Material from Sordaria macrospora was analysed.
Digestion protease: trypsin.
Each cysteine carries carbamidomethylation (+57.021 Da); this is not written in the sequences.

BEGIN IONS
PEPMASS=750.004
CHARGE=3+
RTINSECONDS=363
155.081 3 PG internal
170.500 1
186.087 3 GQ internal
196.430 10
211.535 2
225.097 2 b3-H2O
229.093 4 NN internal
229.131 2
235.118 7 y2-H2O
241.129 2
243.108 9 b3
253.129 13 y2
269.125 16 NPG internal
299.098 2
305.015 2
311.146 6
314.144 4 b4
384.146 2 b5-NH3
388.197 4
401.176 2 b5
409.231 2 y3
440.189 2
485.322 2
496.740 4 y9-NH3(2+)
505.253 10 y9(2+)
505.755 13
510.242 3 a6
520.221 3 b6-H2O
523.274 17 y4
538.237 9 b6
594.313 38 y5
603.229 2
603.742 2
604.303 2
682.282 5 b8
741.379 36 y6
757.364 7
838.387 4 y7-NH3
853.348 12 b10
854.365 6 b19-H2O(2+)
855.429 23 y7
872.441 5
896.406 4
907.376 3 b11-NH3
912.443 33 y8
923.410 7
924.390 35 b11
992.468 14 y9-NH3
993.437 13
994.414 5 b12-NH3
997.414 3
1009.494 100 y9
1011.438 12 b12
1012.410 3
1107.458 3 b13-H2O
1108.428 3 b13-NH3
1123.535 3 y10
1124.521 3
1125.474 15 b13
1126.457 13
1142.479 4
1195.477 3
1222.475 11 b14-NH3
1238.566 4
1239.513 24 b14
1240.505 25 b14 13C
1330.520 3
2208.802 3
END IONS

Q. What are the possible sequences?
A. GGQASHGSGNASNNPGNFANRPH
Chance of being right: 0.99
Runners-up: none close

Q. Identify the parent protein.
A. Conidiation-specific protein 10 (SMACR_03018, A0A8S8ZJL9), residues 27 to 49.

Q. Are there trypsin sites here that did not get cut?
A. Missed cleavages: none.

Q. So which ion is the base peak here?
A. Assignment for m/z 1009.494: y9, i.e. the last 9 residues (PGNFANRPH), charge 1+.

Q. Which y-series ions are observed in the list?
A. y2, y3, y4, y5, y6, y7, y8, y9 and y10.